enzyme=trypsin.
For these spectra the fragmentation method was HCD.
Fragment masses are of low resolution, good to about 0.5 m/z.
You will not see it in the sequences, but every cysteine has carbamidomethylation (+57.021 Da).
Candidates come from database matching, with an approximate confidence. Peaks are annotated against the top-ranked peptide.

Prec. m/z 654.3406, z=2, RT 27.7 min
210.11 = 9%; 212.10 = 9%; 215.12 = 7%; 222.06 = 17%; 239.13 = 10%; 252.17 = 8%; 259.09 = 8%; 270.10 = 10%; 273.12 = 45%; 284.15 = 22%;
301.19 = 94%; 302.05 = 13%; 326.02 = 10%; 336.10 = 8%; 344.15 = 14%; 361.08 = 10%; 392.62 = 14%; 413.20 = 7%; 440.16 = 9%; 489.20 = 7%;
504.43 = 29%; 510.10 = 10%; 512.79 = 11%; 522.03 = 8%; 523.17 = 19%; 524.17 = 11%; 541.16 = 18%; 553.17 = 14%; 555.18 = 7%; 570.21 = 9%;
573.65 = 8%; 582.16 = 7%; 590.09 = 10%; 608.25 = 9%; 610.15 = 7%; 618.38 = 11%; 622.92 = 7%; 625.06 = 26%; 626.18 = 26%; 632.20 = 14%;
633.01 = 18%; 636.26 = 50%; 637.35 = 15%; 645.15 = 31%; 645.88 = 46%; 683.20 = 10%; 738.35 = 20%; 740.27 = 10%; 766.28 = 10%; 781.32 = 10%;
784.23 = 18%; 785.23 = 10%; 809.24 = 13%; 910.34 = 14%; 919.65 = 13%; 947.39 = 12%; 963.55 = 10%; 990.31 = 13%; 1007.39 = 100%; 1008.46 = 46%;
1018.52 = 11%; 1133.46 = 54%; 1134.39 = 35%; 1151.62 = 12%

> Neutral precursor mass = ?
1306.667 Da [(m/z − 1.00728) × 2].

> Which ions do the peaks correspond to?
1007.39: y9; 301.19: b3; 1133.46: b11; 1008.46: y9 isotope; 273.12: a3; 1134.39: b11 isotope; 645.15: precursor-18^2+; 504.43: y9^2+; 625.06: y5; 284.15: b3-17; 738.35: y6; 784.23: b8; 910.34: y8; 553.17: b6-17; 809.24: y7; 947.39: b9; 1018.52: b10; 683.20: b7; 766.28: b8-18; 785.23: b8 isotope; 361.08: y3; 608.25: y5-17; 570.21: b6; 582.16: y10^2+

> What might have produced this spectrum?
SGRPTALTYADR - firm, 99%

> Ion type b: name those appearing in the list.
b3, b6, b7, b8, b9, b10 and b11.

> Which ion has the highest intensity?
The peak at m/z 1007.39 comes from y9, that is, the last 9 residues (PTALTYADR), charge 1+.

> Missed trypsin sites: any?
Missed cleavages: none.

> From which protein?
Tryptophan synthase beta chain (trpB, P07600), residues 55 to 66.